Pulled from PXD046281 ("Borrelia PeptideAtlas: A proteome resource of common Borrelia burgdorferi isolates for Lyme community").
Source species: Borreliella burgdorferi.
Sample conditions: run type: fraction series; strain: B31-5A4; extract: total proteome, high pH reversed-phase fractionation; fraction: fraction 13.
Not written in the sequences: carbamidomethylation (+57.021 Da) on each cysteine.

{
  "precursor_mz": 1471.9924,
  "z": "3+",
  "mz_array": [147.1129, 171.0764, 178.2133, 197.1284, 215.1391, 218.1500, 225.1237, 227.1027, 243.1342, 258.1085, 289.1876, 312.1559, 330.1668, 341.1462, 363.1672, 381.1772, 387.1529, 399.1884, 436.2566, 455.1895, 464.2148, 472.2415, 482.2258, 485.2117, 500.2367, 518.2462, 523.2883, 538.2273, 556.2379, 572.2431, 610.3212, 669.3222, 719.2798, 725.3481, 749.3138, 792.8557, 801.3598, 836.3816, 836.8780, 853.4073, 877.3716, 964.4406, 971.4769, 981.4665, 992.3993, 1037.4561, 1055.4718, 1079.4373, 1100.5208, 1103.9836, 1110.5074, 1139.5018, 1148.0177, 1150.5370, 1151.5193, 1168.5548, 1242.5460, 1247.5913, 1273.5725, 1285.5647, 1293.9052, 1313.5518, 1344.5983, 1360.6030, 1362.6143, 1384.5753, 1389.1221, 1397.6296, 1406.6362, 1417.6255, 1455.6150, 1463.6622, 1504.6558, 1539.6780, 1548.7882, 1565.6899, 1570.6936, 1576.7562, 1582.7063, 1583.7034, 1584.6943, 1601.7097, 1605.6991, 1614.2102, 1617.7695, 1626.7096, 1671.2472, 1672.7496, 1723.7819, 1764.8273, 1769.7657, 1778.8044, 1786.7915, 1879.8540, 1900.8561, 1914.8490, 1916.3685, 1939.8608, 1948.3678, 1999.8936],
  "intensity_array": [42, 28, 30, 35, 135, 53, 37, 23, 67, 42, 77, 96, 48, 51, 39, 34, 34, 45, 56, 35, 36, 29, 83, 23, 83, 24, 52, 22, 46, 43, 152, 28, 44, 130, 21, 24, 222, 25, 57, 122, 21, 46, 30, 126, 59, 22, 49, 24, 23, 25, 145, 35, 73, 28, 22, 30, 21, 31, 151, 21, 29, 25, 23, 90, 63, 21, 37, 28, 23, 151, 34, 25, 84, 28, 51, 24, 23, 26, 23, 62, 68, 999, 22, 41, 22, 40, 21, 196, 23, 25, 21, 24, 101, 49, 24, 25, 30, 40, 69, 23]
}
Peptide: EISSTPENNTLSSKEFDTLM[Oxidation]SGNQNAPSGSYEQQDSSFAAK picked at isotope +1
P(correct): 90%
Chemical formula: C183H282N50O75S
Bond coverage: 24 of 40
Observed mass: 4412.955 Da (M+1 peak)
Explained peaks:
- y1+ +K, 147.11
- y2+ +A, 218.15
- y3+ +A, 289.19
- y4+ +F, 436.26
- y5+ +S, 523.29
- y6+ +S, 610.32
- y7+ +D, 725.35
- y8+ +Q, 853.41
- y9+ +Q, 981.47
- y10+ +E, 1110.51
- y13+ +GSY, 1417.63
- y14+ +S, 1504.66
- y15+ +P, 1601.71
- y15++, 801.36
- y16+ +A, 1672.75
- y16++, 836.88
- y17+ +N, 1786.79
- y18+ +Q, 1914.85
- y30++, 1614.21
- y36++, 1948.37
- b2+ +EI, 243.13
- b3+ +S, 330.17
- b5+ +ST, 518.25
- b15+, 1617.77
- b16+ +F, 1764.83
- b17+ +D, 1879.85
- b26++, 1406.64
- b30++, 1570.69
- y8-NH3+, 836.38
- y9-NH3+, 964.44
- y9-H2O++, 482.23
- y15-H2O+, 1583.70
- y15-NH3+, 1584.69
- y17-NH3+, 1769.77
- y30-NH3++, 1605.70
- y36-CH4SO++, 1916.37
- y36-NH3++, 1939.86
- b2-H2O+, 225.12
- b3-H2O+, 312.16
- b4-H2O+, 399.19
- b5-H2O+, 500.24
- b10-H2O+, 1055.47
- b11-H2O+, 1168.55
- b25-NH3++, 1362.61
- b26-H2O++, 1397.63
- a2+, 215.14
- internal PE, 227.10
- internal EQ, 258.11
- internal PEN, 341.15
- internal PENN, 455.19
- internal PENNT, 556.24
- internal PENNTL, 669.32